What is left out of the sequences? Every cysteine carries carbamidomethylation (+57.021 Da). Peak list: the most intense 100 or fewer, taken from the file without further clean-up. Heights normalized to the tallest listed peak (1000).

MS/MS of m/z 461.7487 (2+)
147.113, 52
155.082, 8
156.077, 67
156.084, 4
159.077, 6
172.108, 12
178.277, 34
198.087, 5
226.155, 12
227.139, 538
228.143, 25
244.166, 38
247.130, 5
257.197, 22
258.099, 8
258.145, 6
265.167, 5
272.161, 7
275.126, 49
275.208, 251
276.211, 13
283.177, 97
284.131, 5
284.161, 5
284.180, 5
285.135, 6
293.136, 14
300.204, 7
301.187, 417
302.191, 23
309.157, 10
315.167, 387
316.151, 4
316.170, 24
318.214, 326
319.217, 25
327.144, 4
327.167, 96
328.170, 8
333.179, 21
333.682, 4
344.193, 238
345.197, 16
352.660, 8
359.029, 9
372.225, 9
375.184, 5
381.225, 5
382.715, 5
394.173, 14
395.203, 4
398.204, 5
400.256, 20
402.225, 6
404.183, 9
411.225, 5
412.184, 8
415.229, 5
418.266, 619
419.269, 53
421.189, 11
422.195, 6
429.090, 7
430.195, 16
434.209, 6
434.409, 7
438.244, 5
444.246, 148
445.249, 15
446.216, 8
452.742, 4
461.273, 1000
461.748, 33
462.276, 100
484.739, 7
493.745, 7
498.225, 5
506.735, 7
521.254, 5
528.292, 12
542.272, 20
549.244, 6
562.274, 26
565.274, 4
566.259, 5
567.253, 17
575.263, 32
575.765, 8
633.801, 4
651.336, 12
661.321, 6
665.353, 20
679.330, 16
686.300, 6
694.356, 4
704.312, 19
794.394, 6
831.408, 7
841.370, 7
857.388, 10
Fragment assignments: 227.139 [y2-NH3], 147.113 [y1], 244.166 [y2], 461.748 [precursor++], 228.143 [y2-NH3 M+1], 333.179 [y5++], 665.353 [y5], 542.272 [b5], 679.330 [b6], 226.155 [y2-H2O], 651.336 [a6], 528.292 [y4], 159.077 [b2], 661.321 [b6-H2O], 258.145 [b3], 381.225 [y3], 411.225 [y7++], 382.715 [y6++], 333.682 [y5++ M+1], 395.203 [b4], 452.742 [precursor-H2O++]
Top hit: TGVHFHPK
Posterior probability: 99%
Formula: C43H63N13O10
Calculated monoisotopic mass: 921.4821 Da
Precursor error: +0.8 ppm
Explained intensity: 16%
Backbone bonds with an ion: 7 of 7
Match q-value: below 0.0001
Order not shown by the fragments: none

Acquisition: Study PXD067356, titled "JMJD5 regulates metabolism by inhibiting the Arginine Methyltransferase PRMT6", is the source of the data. The study covers Homo sapiens and Mus musculus. Conditions of this sample: genotype: JMJD5 wild type. Digestion enzyme: trypsin. Note that the data were acquired on Orbitrap Fusion Lumos with HCD fragmentation.